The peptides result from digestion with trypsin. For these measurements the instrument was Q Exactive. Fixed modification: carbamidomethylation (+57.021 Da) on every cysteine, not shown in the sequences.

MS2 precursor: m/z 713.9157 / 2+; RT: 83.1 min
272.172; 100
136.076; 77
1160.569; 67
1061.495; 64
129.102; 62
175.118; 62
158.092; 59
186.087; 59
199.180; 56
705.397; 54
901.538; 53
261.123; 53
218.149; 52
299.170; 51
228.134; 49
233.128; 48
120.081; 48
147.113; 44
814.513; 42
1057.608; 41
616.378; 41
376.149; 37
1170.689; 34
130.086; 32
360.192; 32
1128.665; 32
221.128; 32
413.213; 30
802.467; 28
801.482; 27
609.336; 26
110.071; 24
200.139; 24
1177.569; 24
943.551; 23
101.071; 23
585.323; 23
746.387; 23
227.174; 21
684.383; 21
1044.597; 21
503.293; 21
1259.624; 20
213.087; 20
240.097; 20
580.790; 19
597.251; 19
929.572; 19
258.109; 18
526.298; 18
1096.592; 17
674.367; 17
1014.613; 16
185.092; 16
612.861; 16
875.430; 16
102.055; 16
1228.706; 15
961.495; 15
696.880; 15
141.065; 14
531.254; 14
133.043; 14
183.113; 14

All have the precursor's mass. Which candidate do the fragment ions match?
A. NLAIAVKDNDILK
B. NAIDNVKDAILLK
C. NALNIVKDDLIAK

Select C (NALNIVKDDLIAK). b and y ions matched: 4 for A, 4 for B and 12 for C.

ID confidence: 0.99
Matched peaks:
129.102 y1-H2O+
130.086 y1-NH3+
147.113 y1+
158.092 a2+
186.087 b2+
200.139 y2-H2O+
218.149 y2+
299.170 b3+
413.213 b4+
526.298 b5+
612.861 y11-NH3++
674.367 y6+
705.397 precursor-NH3++
802.467 y7+
901.538 y8+
1014.613 y9+
1096.592 b10+
1128.665 y10+